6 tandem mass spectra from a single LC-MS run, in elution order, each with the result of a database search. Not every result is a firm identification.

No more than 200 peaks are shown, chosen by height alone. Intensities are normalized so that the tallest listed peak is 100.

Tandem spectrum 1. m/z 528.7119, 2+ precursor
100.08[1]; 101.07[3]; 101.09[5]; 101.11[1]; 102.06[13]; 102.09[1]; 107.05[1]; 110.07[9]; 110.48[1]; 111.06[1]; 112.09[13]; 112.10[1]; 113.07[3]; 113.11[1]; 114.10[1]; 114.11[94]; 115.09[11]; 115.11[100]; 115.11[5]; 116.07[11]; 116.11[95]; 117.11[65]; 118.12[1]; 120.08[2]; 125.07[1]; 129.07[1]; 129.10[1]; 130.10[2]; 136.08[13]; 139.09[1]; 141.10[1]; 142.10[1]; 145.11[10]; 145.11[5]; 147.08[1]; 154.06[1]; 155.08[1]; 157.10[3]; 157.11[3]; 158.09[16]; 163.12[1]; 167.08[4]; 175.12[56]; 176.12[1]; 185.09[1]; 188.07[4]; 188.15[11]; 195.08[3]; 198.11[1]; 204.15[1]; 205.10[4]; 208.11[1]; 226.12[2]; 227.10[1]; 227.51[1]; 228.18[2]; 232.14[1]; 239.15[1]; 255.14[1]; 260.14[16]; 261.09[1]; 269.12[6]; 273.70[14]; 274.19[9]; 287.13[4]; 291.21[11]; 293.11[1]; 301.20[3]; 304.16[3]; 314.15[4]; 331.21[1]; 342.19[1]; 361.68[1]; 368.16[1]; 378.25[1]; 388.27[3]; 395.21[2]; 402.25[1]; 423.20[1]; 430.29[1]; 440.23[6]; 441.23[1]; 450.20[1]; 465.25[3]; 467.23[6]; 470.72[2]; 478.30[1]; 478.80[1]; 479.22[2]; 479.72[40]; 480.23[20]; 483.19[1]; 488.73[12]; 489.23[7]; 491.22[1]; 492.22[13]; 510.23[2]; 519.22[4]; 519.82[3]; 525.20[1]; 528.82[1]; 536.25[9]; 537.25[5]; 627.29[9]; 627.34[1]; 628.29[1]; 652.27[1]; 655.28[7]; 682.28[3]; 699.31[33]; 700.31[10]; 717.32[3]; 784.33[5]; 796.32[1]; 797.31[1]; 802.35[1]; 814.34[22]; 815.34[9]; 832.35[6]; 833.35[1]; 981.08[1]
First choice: (+42.01)-M(+15.99)APS(+79.97)GSGGVR
Probability correct: 0.65
Could also be: (+42.01)-M(+15.99)APSGS(+79.97)GGVR, probability 0.25
Protein match: Palmitoyltransferase ZDHHC2 (Zdhhc2, P59267)
Taxon: Mus musculus
Matched peaks for the leading candidate:
115.11 → reporter ion
116.11 → reporter ion
114.11 → reporter ion
117.11 → reporter ion
175.12 → y1
479.72 → prec-98(2+)
480.23 → prec-98(2+) 13C
158.09 → y1-17
112.09 → immonium R-17
274.19 → y2
784.33 → b9-98
115.11 → reporter ion
157.11 → y1-18
176.12 → y1 13C
261.09 → b2
118.12 → reporter ion 13C
796.32 → y8
331.21 → y3

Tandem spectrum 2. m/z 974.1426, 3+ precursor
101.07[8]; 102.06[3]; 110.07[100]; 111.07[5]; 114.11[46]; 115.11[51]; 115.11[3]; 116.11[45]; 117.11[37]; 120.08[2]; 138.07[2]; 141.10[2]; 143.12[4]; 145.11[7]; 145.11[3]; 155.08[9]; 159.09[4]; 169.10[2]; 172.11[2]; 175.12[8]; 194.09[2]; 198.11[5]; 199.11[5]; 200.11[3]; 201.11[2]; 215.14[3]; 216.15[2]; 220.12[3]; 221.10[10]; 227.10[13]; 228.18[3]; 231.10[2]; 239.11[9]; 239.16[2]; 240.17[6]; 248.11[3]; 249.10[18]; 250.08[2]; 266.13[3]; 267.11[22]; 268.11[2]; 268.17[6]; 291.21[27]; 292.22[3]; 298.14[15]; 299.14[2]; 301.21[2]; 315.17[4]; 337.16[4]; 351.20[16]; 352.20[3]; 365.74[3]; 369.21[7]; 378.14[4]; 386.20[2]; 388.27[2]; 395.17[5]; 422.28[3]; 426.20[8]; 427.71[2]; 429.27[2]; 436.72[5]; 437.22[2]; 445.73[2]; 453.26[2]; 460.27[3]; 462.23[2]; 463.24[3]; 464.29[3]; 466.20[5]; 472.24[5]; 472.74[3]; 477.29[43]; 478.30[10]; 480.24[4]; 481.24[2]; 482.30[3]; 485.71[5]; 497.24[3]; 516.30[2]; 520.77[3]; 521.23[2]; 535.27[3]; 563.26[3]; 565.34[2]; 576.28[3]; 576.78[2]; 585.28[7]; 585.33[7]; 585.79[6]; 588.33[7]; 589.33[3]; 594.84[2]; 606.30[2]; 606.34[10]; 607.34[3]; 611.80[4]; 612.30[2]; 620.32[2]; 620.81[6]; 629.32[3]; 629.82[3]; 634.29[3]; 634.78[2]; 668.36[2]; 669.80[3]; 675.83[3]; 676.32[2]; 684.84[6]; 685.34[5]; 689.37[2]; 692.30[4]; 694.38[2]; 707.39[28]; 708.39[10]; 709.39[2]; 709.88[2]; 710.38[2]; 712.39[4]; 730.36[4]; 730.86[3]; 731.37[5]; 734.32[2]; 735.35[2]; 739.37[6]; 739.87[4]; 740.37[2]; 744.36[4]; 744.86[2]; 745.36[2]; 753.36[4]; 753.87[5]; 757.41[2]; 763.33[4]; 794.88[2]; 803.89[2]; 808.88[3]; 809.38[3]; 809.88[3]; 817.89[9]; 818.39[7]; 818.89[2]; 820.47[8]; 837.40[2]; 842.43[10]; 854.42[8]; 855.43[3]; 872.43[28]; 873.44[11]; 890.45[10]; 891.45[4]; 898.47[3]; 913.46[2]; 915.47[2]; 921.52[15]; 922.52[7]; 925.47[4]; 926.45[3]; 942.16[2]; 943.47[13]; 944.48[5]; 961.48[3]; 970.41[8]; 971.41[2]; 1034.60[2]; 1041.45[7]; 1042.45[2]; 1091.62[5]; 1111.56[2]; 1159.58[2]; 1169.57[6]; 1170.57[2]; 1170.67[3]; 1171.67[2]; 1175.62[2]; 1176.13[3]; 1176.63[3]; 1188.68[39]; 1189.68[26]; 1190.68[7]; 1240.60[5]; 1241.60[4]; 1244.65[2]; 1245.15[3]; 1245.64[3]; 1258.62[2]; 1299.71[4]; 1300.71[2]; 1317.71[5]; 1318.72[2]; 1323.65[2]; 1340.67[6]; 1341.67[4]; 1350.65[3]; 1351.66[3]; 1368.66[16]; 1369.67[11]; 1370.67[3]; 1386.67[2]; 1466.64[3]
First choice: (+144.10)-RQSS(+79.97)TADAPEAQHEPGITITEWK(+144.10)
Probability correct: 0.50
Could also be: (+144.10)-RQS(+79.97)STADAPEAQHEPGITITEWK(+144.10), probability 0.30; (+144.10)-RQSST(+79.97)ADAPEAQHEPGITITEWK(+144.10), probability 0.15
Protein match: Phosphorylase b kinase regulatory subunit beta (Phkb, Q7TSH2)
Taxon: Mus musculus
Matched peaks for the leading candidate:
110.07 → immonium H
115.11 → reporter ion
114.11 → reporter ion
116.11 → reporter ion
477.29 → y2
1188.68 → y9
117.11 → reporter ion
707.39 → y4
872.43 → b7-98
291.21 → y1
1189.68 → y9 13C
267.11 → internal HE
249.10 → internal HE-18
1368.66 → b12-98
921.52 → y6
298.14 → internal APE
943.47 → b8-98
227.10 → internal PE
873.44 → b7-98 13C
1369.67 → b12-98 13C
606.34 → y3
708.39 → y4 13C
478.30 → y2 13C
239.11 → internal HE-28
817.89 → b14-98(2+)
155.08 → internal PG
970.41 → b7
101.07 → immonium Q
426.20 → internal PEAQ
820.47 → y5
585.33 → b4-98
1041.45 → b8
588.33 → y3-18
585.28 → b10-98(2+)
145.11 → cleaved tag
1190.68 → y9 13C2
369.21 → internal PGIT
922.52 → y6 13C
818.39 → b14-98(2+) 13C
585.79 → b10-98(2+) 13C
620.81 → b11-98(2+)
268.17 → internal PGI
684.84 → b12-98(2+)
1169.57 → b10-98
111.07 → immonium H 13C
395.17 → internal QHE
199.11 → internal PE-28
472.24 → b8-98(2+)
466.20 → internal EAQH
685.34 → b12-98(2+) 13C
753.87 → b13-98(2+) 13C
485.71 → b7(2+)
436.72 → b7-98(2+)
944.48 → b8-98 13C
1091.62 → y8
1240.60 → b11-98
1317.71 → y10
692.30 → internal PEAQHE
337.16 → internal AQH
1241.60 → b11-98 13C
1299.71 → y10-18
753.36 → b13-98(2+)
159.09 → immonium W
1370.67 → b12-98 13C2
1466.64 → b12
102.06 → immonium E
215.14 → b2(2+)
266.13 → internal QH
292.22 → y1 13C
607.34 → y3 13C
520.77 → b9-98(2+)
115.11 → reporter ion
1170.67 → y9-18
482.30 → internal PGITI
460.27 → y2-17
472.74 → b8-98(2+) 13C
589.33 → y3-18 13C
563.26 → internal PEAQH
669.80 → b11(2+)
268.11 → internal HE 13C
1042.45 → b8 13C
429.27 → b2
1170.57 → b10-98 13C
757.41 → b6-98
516.30 → b3
594.84 → y9(2+)
971.41 → b7 13C
1318.72 → y10 13C
1034.60 → y7
299.14 → internal APE 13C
301.21 → b1
437.22 → b7-98(2+) 13C
689.37 → y4-18
709.39 → y4 13C2
521.23 → b8(2+)
818.89 → b14-98(2+) 13C2
231.10 → internal TE
169.10 → internal AP
1171.67 → y9-18 13C
1300.71 → y10-18 13C
141.10 → internal AP-28

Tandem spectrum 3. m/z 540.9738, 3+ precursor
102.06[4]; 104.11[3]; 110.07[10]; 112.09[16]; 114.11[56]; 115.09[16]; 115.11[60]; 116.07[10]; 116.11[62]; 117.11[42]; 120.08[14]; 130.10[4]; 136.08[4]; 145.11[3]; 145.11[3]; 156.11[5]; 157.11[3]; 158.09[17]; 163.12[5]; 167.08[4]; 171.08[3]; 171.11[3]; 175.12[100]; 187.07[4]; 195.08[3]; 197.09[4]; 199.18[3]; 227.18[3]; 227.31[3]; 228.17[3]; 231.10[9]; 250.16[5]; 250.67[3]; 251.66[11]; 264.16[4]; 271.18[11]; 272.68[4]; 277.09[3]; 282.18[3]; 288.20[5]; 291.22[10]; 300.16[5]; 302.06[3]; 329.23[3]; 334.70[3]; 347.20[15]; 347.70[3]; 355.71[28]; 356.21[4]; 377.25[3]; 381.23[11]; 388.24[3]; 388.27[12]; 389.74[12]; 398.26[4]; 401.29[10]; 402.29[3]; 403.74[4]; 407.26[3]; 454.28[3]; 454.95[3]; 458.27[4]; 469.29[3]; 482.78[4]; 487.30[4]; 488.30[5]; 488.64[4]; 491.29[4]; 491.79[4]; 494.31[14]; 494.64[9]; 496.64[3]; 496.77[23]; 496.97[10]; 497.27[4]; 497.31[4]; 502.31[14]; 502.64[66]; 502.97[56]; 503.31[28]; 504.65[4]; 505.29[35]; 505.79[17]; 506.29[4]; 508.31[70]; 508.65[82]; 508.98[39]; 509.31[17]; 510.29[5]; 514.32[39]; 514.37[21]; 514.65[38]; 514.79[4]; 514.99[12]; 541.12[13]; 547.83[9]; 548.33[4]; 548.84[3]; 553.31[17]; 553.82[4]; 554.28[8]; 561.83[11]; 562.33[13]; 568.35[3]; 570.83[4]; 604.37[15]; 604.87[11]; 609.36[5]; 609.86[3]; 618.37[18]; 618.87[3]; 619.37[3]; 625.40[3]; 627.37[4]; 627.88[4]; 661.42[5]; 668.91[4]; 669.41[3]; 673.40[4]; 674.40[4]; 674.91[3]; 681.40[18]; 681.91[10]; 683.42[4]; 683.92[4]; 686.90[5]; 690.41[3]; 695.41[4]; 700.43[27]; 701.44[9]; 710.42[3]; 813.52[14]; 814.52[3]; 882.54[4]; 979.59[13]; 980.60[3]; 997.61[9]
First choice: (+144.10)-SRRPS(+79.97)LGELLLR
Probability correct: 0.98
Could also be: nothing close
Mods: an iTRAQ 4-plex tag on the N-terminus and phosphorylation on S5
Bonds covered: 8 of 11
Protein match: FHF complex subunit HOOK-interacting protein 1B (Fhip1b, Q3U2I3)
Taxon: Mus musculus
Residues whose order the peaks leave open: S1-R2, P4-S5, G7-E8
Matched peaks:
175.12 → y1
508.65 → prec-98(3+) 13C
508.31 → prec-98(3+)
116.11 → reporter ion
115.11 → reporter ion
114.11 → reporter ion
117.11 → reporter ion
508.98 → prec-98(3+) 13C2
505.29 → b8-98(2+)
355.71 → b5-98(2+)
700.43 → y6
514.37 → y4
618.37 → b10-98(2+)
158.09 → y1-17
509.31 → prec-98(3+) 13C3
505.79 → b8-98(2+) 13C
112.09 → immonium R-17
813.52 → y7
979.59 → y9-98
562.33 → b9-98(2+) 13C
561.83 → b9-98(2+)
271.18 → y2-17
401.29 → y3
701.44 → y6 13C
554.28 → b8(2+)
300.16 → internal LGE
288.20 → y2
102.06 → immonium E
398.26 → y7-18(2+)
187.07 → internal GE
272.68 → b3(2+)
356.21 → b5-98(2+) 13C
506.29 → b8-98(2+) 13C2
264.16 → b3-17(2+)
882.54 → y8-98
814.52 → y7 13C
625.40 → y5-18
618.87 → b10-98(2+) 13C
619.37 → b10-98(2+) 13C2
388.24 → b2
980.60 → y9-98 13C
157.11 → y1-18
710.42 → b5-98
568.35 → y10-98(2+)
145.11 → cleaved tag
199.18 → internal LL-28
227.18 → internal LL
171.11 → internal LG
407.26 → y7(2+)
402.29 → y3 13C

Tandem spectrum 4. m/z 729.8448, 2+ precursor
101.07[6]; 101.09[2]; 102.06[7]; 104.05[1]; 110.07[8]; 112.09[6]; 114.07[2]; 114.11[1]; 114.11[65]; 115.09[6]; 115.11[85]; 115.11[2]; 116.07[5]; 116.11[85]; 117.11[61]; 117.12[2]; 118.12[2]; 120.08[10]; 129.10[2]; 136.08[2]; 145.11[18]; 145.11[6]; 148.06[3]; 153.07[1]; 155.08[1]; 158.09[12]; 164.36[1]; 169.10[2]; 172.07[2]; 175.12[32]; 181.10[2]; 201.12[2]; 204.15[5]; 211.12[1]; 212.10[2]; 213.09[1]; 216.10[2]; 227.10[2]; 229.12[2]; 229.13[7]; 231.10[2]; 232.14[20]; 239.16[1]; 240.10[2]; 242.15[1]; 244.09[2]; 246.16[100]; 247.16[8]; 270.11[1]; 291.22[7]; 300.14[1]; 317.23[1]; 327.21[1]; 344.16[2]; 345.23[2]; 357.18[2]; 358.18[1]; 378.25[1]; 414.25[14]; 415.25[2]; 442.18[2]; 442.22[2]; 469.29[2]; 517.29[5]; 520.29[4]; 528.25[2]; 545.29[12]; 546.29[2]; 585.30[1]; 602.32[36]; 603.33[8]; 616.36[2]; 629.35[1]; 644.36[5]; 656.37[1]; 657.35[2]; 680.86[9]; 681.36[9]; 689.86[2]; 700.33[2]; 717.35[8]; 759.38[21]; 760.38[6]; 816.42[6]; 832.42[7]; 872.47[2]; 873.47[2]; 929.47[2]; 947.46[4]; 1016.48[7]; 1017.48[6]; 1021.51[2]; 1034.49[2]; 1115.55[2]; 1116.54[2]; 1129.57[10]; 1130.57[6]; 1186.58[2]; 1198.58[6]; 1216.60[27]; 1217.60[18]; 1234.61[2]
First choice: (+144.10)-SLS(+79.97)MVDLQDAR
Probability correct: 0.99
Could also be: nothing close
Mods: an iTRAQ 4-plex tag on the N-terminus and phosphorylation on S3
Bonds covered: 8 of 10
Protein match: Disabled homolog 2-interacting protein (Dab2ip, Q3UHC7)
Taxon: Mus musculus
Residues whose order the peaks leave open: L7-D9
Matched peaks:
246.16 → y2
116.11 → reporter ion
115.11 → reporter ion
114.11 → reporter ion
117.11 → reporter ion
602.32 → y5
175.12 → y1
759.38 → b6-98
232.14 → b1
145.11 → cleaved tag
414.25 → b3-98
158.09 → y1-17
545.29 → b4-98
1129.57 → y10-98
681.36 → prec-98(2+) 13C
680.86 → prec-98(2+)
603.33 → y5 13C
717.35 → y6
247.16 → y2 13C
1016.48 → y9-98
229.13 → y2-17
760.38 → b6-98 13C
101.07 → immonium Q
1130.57 → y10-98 13C
1017.48 → y9-98 13C
816.42 → y7
112.09 → immonium R-17
644.36 → b5-98
204.15 → a1
947.46 → y8
872.47 → b7-98
115.11 → reporter ion
1115.55 → b9-98
415.25 → b3-98 13C
117.12 → reporter ion
344.16 → y3-17
229.12 → internal DL
1186.58 → b10-98
244.09 → internal QD
118.12 → reporter ion 13C
216.10 → internal QD-28
546.29 → b4-98 13C
1116.54 → b9-98 13C
873.47 → b7-98 13C
700.33 → y6-17
357.18 → internal DLQ
345.23 → b2
201.12 → internal DL-28
317.23 → a2
327.21 → b2-18
585.30 → y5-17
242.15 → internal LQ
104.05 → immonium M
114.11 → reporter ion

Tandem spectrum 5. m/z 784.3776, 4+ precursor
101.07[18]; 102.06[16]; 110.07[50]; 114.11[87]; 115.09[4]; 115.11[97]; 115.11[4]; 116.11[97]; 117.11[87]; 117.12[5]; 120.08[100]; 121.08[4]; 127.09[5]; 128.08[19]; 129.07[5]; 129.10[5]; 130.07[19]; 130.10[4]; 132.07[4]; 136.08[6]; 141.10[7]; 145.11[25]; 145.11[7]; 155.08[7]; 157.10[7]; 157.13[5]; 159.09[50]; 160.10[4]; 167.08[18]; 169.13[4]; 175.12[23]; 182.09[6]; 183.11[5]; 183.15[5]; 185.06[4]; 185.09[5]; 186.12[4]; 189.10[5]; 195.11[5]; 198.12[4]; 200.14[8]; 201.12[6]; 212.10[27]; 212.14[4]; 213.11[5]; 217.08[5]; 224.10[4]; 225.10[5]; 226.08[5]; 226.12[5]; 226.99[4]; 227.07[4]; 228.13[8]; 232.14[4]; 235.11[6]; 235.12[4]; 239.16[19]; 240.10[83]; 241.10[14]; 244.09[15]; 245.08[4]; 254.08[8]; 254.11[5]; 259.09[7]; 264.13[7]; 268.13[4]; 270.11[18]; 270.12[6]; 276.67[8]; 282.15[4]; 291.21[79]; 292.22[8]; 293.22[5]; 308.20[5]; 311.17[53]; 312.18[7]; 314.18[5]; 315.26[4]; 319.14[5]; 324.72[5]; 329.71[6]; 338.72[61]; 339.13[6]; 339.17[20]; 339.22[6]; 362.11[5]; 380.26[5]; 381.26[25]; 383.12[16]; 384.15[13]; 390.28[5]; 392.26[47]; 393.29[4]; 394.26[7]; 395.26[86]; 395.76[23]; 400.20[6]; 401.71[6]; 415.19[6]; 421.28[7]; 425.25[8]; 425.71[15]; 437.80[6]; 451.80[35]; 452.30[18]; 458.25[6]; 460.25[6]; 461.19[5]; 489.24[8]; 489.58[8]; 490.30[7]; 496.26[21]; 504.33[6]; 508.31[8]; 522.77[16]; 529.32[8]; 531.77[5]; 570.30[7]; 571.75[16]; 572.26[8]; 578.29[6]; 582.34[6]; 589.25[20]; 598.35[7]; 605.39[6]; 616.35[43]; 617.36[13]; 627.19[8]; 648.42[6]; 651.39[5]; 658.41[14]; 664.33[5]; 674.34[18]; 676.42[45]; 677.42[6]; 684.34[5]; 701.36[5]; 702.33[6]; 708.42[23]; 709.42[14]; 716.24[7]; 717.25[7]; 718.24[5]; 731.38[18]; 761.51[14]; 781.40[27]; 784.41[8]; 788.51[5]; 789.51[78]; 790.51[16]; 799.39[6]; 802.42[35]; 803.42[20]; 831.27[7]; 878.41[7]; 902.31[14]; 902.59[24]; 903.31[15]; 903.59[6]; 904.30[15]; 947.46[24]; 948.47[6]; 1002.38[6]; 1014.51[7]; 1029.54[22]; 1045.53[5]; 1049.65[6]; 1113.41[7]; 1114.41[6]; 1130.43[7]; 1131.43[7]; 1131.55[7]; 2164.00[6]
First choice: (+144.10)-K(+144.10)TSALLFS(+79.97)SDEEDQWNIADSHTK(+144.10)
Probability correct: 0.50
Could also be: (+144.10)-K(+144.10)TSALLFSS(+79.97)DEEDQWNIADSHTK(+144.10), probability 0.40
Protein match: WASH complex subunit 2 (Washc2, Q6PGL7)
Taxon: Mus musculus
Matched peaks for the leading candidate:
120.08 → immonium F
116.11 → reporter ion
115.11 → reporter ion
114.11 → reporter ion
117.11 → reporter ion
395.26 → b5(2+)
291.21 → y1
789.51 → b5
338.72 → b4(2+)
159.09 → immonium W
110.07 → immonium H
392.26 → y2
676.42 → b4
616.35 → y4
802.42 → y6
451.80 → b6(2+)
145.11 → cleaved tag
902.59 → b6
395.76 → b5(2+) 13C
1029.54 → y8
803.42 → y6 13C
452.30 → b6(2+) 13C
101.07 → immonium Q
731.38 → y5
790.51 → b5 13C
102.06 → immonium E
244.09 → internal DQ
658.41 → b4-18
761.51 → a5
617.36 → y4 13C
228.13 → internal NI
529.32 → y3
200.14 → internal NI-28
292.22 → y1 13C
259.09 → internal EE
598.35 → y4-18
677.42 → b4 13C
1049.65 → b7
903.59 → b6 13C
329.71 → b4-18(2+)
605.39 → b3
339.22 → b4(2+) 13C
401.71 → y6(2+)
458.25 → y7(2+)
701.36 → b10-17(2+)
217.08 → internal DE-28
117.12 → reporter ion
225.10 → internal SH
121.08 → immonium F 13C
115.11 → reporter ion
227.07 → internal DE-18
245.08 → internal DE
160.10 → immonium W 13C

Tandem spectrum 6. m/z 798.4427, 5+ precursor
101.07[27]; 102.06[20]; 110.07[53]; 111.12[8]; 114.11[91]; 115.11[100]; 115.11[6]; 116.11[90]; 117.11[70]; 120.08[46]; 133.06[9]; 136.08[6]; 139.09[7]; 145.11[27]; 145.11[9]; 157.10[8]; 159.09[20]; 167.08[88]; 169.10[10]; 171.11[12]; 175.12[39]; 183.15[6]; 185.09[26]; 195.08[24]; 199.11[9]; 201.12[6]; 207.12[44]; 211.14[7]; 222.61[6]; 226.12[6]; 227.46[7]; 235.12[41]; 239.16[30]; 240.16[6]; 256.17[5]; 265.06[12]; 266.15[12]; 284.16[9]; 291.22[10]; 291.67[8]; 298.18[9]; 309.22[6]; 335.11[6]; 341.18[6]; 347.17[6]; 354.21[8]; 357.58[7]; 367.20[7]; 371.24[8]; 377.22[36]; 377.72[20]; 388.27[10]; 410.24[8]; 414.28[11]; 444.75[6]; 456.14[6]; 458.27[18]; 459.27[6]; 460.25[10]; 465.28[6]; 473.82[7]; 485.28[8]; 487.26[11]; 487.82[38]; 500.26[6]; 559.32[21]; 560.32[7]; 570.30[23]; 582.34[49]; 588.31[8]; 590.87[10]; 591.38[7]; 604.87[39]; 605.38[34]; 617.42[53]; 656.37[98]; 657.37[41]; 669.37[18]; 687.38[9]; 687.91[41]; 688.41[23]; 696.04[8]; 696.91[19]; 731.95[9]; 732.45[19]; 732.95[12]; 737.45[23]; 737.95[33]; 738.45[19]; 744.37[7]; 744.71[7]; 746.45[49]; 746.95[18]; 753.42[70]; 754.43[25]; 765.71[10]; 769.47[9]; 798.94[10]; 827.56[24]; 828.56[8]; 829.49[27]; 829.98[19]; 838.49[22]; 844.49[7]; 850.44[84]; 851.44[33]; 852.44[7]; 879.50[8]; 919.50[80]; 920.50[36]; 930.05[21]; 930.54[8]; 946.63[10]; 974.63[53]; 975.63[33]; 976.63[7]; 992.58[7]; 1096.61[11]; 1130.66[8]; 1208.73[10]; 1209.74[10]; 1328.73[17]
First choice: (+144.10)-K(+144.10)TVPLFPHPSVPSLSPTESK(+144.10)PALQPS(+79.97)PPTSPVR
Probability correct: 0.99
Could also be: nothing close
Mods: an iTRAQ 4-plex tag on the N-terminus, an iTRAQ 4-plex tag on K1, an iTRAQ 4-plex tag on K20 and phosphorylation on S26
Bonds covered: 13 of 32
Protein match: Pleckstrin homology domain-containing family A member 7 (Plekha7, Q3UIL6)
Taxon: Mus musculus
Residues whose order the peaks leave open: K1-V3, P4-L5, P7-H8, P9-S10, P12-S13, L14-S26, P31-V32
Matched peaks:
115.11 → reporter ion
656.37 → y6
114.11 → reporter ion
116.11 → reporter ion
167.08 → internal PS-18
919.50 → y9-98
117.11 → reporter ion
753.42 → y7
110.07 → immonium H
617.42 → b3
974.63 → b6
746.45 → b11(2+)
120.08 → immonium F
207.12 → internal PH-28
235.12 → internal PH
657.37 → y6 13C
687.91 → b10-18(2+)
175.12 → y1
604.87 → b8(2+)
487.82 → b6(2+)
377.22 → y7(2+)
920.50 → y9-98 13C
605.38 → b8(2+) 13C
737.95 → b11-18(2+) 13C
975.63 → b6 13C
829.49 → b13-18(2+)
145.11 → cleaved tag
101.07 → immonium Q
185.09 → internal PS
754.43 → y7 13C
827.56 → b5
688.41 → b10-18(2+) 13C
737.45 → b11-18(2+)
838.49 → b13(2+)
559.32 → y5
377.72 → y7(2+) 13C
102.06 → immonium E
738.45 → b11-18(2+) 13C2
696.91 → b10(2+)
829.98 → b13-18(2+) 13C
458.27 → y4
746.95 → b11(2+) 13C
1328.73 → y13-98
265.06 → internal PS(+79.97)
266.15 → internal PSV-18
171.11 → internal PT-28
414.28 → b5(2+)
1209.74 → b8 13C
460.25 → y9-98(2+)
946.63 → a6
169.10 → internal PA
1208.73 → b8
687.38 → internal PTESK(+144.10)
298.18 → internal TVP
284.16 → internal PSV
199.11 → internal PT
354.21 → y3-17
828.56 → b5 13C
410.24 → internal PALQ
157.10 → internal PS-28
371.24 → y3
976.63 → b6 13C2
844.49 → y15-98(2+)
560.32 → y5 13C
211.14 → internal PL
459.27 → y4 13C
115.11 → reporter ion
183.15 → internal PL-28
309.22 → b3(2+)
226.12 → internal QP
201.12 → internal TV

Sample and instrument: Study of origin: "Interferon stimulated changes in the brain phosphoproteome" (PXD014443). In terms of species, the sample is from Mus musculus. The study asks how type I interferon (IFN-α) changes protein phosphorylation in the brain. Primary mouse microglia and astrocytes were treated with IFN-α for 0, 5, 15 and 30 min, and cerebella of transgenic GIFN39 mice with brain-targeted IFN-α production were compared with wild-type mice. Conditions were multiplexed with isobaric labels, and peptides were split into phospho-enriched and non-phosphorylated populations with HILIC fractionation. Urea/thiourea lysis, reduction/alkylation, trypsin digestion, 4-plex iTRAQ labelling, phosphopeptide enrichment into single, multi and non-phosphorylated pools, offline HILIC fractionation (10 fractions), DDA on Q Exactive Plus. The sample: material: primary astrocytes; extract: singly phosphorylated peptides; fraction: 2. Digestion of the proteins employed trypsin.